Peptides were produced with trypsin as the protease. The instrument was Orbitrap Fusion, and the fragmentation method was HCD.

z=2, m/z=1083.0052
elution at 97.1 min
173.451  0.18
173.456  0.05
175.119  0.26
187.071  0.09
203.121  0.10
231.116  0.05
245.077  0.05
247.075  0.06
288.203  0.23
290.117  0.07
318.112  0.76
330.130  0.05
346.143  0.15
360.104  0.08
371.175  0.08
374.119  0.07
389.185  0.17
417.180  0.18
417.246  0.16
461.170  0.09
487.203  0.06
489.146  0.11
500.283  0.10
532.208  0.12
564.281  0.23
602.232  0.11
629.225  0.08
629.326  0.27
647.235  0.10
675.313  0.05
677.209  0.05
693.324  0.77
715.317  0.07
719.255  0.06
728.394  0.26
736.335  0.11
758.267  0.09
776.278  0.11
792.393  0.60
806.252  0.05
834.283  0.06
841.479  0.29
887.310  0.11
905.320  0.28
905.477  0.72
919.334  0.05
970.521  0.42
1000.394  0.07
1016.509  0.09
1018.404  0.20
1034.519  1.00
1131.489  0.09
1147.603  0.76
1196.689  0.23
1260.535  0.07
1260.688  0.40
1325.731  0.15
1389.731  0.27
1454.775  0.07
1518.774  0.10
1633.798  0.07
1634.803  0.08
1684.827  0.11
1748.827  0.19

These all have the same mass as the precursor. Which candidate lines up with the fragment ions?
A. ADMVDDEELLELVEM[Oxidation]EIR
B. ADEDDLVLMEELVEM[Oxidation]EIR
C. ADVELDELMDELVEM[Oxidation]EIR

The answer is ADMVDDEELLELVEM[Oxidation]EIR, option A. b and y ions matched in the spectrum: 24 for A, 11 for B and 11 for C.

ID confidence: 99%
Identified fragments:
  175.119 y1
  288.203 y2
  417.246 y3
  564.281 y4
  693.324 y5
  792.393 y6
  905.477 y7
  1034.519 y8
  1147.603 y9
  1260.688 y10
  1389.731 y11
  1518.774 y12
  1633.798 y13
  1748.827 y14
  187.071 b2
  318.112 b3
  417.180 b4
  532.208 b5
  647.235 b6
  776.278 b7
  905.320 b8
  1018.404 b9
  1131.489 b10
  1260.535 b11
  500.283 y4-CH4SO
  629.326 y5-CH4SO
  675.313 y5-H2O
  728.394 y6-CH4SO
  841.479 y7-CH4SO
  970.521 y8-CH4SO
  1016.509 y8-H2O
  1196.689 y10-CH4SO
  1325.731 y11-CH4SO
  1454.775 y12-CH4SO
  1684.827 y14-CH4SO
  629.225 b6-H2O
  758.267 b7-H2O
  887.310 b8-H2O
  1000.394 b9-H2O
  290.117 a3
  389.185 a4
  203.121 internal MV-CO
  231.116 internal MV
  245.077 internal DE
  247.075 internal DM
  330.130 internal VDD
  346.143 internal DMV
  360.104 internal DDE
  374.119 internal DEE
  461.170 internal DMVD
  487.203 internal DEEL
  489.146 internal DDEE
  1634.803 y13 M+1